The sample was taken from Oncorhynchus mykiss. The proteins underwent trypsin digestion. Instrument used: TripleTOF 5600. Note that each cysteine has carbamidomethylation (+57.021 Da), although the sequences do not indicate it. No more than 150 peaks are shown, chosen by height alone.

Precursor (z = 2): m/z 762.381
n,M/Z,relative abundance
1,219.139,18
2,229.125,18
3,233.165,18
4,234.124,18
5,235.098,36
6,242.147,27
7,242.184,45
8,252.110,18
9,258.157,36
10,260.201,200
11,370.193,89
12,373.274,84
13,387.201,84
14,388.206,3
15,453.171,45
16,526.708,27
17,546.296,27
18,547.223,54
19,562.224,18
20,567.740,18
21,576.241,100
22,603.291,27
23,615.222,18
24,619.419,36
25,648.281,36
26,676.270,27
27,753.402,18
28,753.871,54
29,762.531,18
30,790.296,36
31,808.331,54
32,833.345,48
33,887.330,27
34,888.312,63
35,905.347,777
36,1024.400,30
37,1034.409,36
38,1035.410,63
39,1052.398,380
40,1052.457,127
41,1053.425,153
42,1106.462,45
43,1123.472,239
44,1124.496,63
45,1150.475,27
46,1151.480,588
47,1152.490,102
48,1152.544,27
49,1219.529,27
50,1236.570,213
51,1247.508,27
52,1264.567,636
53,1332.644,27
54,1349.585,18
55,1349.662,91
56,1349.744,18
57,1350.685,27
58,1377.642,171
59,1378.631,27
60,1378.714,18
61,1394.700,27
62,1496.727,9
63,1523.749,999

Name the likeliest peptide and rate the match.
1. RTECENDFVLIK (confidence 99%)

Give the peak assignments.
242.18 = y2-H2O, 258.16 = b2, 260.20 = y2, 373.27 = y3, 387.20 = b3, 388.21 = b3 isotope, 453.17 = b7++, 526.71 = b8++, 547.22 = b4, 567.74 = b9-NH3++, 576.24 = b9++, 619.42 = y5, 648.28 = a5, 676.27 = b5, 753.87 = precursor-NH3++, 887.33 = b7-H2O, 888.31 = b7-NH3, 905.35 = b7, 1034.41 = b8-H2O, 1052.40 = b8, 1151.48 = b9, 1152.49 = b9 isotope, 1236.57 = a10, 1264.57 = b10, 1349.66 = y11-H2O, 1377.64 = b11, 1523.75 = precursor

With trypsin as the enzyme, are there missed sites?
1, namely after R1.

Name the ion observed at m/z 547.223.
The ion b4 gives the peak at m/z 547.223; it corresponds to the first 4 residues (RTEC), charge 1+.

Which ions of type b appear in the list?
b2, b3, b4, b5, b7, b8, b9, b10 and b11.

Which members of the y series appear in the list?
y2, y3 and y5.